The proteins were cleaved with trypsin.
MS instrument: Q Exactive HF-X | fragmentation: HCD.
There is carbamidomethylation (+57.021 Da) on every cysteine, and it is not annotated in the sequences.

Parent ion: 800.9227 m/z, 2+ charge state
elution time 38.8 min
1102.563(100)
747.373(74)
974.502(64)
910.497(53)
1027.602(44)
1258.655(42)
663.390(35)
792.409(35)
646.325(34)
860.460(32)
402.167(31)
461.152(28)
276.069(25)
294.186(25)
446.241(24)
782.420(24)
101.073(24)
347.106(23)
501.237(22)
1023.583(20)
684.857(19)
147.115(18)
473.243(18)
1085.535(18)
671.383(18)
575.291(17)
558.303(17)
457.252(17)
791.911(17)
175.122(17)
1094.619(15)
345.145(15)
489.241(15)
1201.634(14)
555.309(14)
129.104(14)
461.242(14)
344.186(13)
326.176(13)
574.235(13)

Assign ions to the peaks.
147.115  y1
461.242  y4
671.383  y6
1027.602  y9
663.390  y12(2+)
276.069  b2
347.106  b3
461.152  b4
574.235  b5
129.104  y1-18
791.911  precursor-18(2+)
792.409  precursor-17(2+)
101.073  imm Q

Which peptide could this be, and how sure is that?
#1 CDANISIRPLGQEK (0.99)
Likely interfering peptide: TDQGVQNLTAEAAER, charge 2, m/z 801.90; its peaks: y1 175.122, b3 345.145, b4 402.167, y4 446.241, b5 501.237, y5 575.291, y6 646.325, y7 747.373, y8 860.460, y9 974.502, y10 1102.563, y11 1201.634, y12 1258.655